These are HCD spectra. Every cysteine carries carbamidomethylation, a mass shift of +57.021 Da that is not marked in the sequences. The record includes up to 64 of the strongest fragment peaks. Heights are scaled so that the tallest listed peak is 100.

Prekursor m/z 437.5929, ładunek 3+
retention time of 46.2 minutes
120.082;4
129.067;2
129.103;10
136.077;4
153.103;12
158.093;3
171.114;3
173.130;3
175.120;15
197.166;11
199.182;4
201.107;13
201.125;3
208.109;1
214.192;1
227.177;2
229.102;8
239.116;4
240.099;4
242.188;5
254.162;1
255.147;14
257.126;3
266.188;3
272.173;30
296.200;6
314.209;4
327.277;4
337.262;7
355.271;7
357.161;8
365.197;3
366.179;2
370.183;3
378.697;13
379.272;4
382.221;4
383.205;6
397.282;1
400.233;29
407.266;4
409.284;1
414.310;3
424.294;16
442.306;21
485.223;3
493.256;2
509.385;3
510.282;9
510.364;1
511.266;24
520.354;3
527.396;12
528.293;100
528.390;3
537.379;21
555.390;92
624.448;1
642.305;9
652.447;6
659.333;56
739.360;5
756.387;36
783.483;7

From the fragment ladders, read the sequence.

With m/z 437.5929 and charge 3+, the precursor has a neutral mass of 1309.757 Da.

y fragments, read from the C-terminus, starting with one water and one proton (19.018):
y1 175.120: +156.102 = R
y2 272.173: +97.053 = P
y3 400.233: +128.060 = Q
y4 528.293: +128.060 = Q
y5 659.333: +131.040 = M
y6 756.387: +97.054 = P
Between the last y ion and the whole peptide (MH+): 554.38 = unidentified residues

From a start of one proton (1.007), the b ions read from the N-terminal end:
b2 242.188: +241.181 = a gap, perhaps K + L/I
b3 355.271: +113.083 = L/I
b4 442.306: +87.035 = S
b5 555.390: +113.084 = L/I
b6 652.447: +97.057 = P
b7 783.483: +131.036 = M

Result: [241.181]LSLPMQQPR, incomplete where a mass is shown. Leu and Ile weigh the same, so both are written L.

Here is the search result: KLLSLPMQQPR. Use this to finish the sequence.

241.181 = KL (calculated 241.179)
Peptide mass: 1309.754 Da (calculated).

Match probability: 99%
What each peak is:
158.093,y1-NH3+
173.130,int(LS-CO)
175.120,y1+
199.182,int(LL-CO)
201.107,int(PM-CO)
201.125,int(LS)
214.192,a2+
227.177,int(LL)
229.102,int(PM)
242.188,b2+
254.162,y2-H2O+
255.147,y2-NH3+
257.126,int(QQ)
272.173,y2+
296.200,int(LLS-H2O)
314.209,int(LLS)
327.277,a3+
337.262,b3-H2O+
355.271,b3+
357.161,int(PMQ)
370.183,y6-NH3++
378.697,y6++
382.221,y3-H2O+
383.205,y3-NH3+
400.233,y3+
414.310,a4+
424.294,b4-H2O+
442.306,b4+
485.223,int(PMQQ)
510.282,y4-H2O+
511.266,y4-NH3+
527.396,a5+
528.293,y4+
537.379,b5-H2O+
555.390,b5+
624.448,a6+
642.305,y5-NH3+
652.447,b6+
659.333,y5+
739.360,y6-NH3+
756.387,y6+
783.483,b7+